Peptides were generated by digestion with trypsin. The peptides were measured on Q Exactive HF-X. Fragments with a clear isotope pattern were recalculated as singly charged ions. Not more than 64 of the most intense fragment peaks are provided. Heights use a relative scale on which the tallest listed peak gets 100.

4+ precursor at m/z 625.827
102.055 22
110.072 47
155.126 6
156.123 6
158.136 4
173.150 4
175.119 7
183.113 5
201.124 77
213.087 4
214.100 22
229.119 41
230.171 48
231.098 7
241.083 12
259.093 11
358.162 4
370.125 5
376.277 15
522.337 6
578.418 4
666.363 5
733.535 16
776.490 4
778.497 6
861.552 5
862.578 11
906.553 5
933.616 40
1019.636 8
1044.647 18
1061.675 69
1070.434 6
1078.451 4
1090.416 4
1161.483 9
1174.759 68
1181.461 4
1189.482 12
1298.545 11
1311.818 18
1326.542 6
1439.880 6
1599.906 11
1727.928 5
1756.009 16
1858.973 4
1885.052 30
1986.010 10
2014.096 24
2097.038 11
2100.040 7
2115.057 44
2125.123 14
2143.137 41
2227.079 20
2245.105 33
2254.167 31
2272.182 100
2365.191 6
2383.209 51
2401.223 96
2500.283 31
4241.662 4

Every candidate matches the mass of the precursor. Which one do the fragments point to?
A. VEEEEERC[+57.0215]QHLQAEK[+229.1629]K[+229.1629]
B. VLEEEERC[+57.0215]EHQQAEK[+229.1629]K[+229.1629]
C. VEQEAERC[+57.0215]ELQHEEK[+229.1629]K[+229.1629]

Selected: A, VEEEEERC[+57.0215]QHLQAEK[+229.1629]K[+229.1629].

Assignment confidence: 0.99
Ions assigned:
| m/z | ion |
|---|---|
| 102.055 | imm. E |
| 110.072 | imm. H |
| 201.124 | a2 |
| 229.119 | b2 |
| 230.171 | intact tag |
| 231.098 | internal EE-CO |
| 241.083 | internal EE-H2O |
| 259.093 | internal EE |
| 358.162 | b3 |
| 376.277 | y1 |
| 522.337 | y5-H2O++ |
| 733.535 | y2 |
| 862.578 | y3 |
| 933.616 | y4 |
| 1044.647 | y5-NH3 |
| 1061.675 | y5 |
| 1161.483 | a9 |
| 1174.759 | y6 |
| 1189.482 | b9 |
| 1298.545 | a10 |
| 1311.818 | y7 |
| 1326.542 | b10 |
| 1439.880 | y8 |
| 1599.906 | y9 |
| 1756.009 | y10 |
| 1885.052 | y11 |
| 2014.096 | y12 |
| 2125.123 | y13-H2O |
| 2143.137 | y13 |
| 2254.167 | y14-H2O |
| 2272.182 | y14 |
| 2383.209 | y15-H2O |
| 2401.223 | y15 |
| 2500.283 | prec |